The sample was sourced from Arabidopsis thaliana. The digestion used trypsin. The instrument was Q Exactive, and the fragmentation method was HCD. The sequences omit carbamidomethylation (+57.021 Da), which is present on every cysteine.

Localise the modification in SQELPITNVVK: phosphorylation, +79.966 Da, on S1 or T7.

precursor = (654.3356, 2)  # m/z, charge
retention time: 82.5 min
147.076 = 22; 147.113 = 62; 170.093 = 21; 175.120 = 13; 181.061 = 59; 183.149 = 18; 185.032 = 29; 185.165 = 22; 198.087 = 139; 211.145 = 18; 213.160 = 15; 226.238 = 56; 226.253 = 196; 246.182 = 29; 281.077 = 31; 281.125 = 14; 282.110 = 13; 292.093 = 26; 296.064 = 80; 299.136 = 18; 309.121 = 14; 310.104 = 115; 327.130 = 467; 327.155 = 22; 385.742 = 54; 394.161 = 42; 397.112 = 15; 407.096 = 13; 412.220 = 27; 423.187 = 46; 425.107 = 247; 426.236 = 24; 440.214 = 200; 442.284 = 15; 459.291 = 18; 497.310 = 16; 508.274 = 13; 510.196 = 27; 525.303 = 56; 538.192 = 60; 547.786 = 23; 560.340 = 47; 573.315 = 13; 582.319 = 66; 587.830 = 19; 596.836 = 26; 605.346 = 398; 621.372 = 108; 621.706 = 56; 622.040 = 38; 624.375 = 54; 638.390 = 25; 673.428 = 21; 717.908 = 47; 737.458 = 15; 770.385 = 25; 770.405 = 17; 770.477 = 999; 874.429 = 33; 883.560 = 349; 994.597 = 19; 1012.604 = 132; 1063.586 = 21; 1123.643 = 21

Checked against b3 at 425.107, y7 at 770.477 and y8 at 883.560: S1 fits, no fit for T7. Answer: S1 (S[Phospho]QELPITNVVK).

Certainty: 99%
Peak labels: 147.113 (y1); 183.149 (int(LP-CO)); 198.087 (b2-H3PO4); 211.145 (int(LP)); 246.182 (y2); 296.064 (b2); 327.130 (b3-H3PO4); 385.742 (y7^2+); 397.112 (a3); 407.096 (b3-H2O); 425.107 (b3); 426.236 (int(PITN)); 440.214 (b4-H3PO4); 442.284 (y8^2+); 459.291 (y4); 510.196 (a4); 525.303 (int(PITNV)); 538.192 (b4); 560.340 (y5); 605.346 (precursor-H3PO4^2+); 624.375 (int(PITNVV)); 673.428 (y6); 770.477 (y7); 883.560 (y8); 994.597 (y9-H2O); 1012.604 (y9); 1063.586 (b10-H3PO4); 1123.643 (y10-NH3)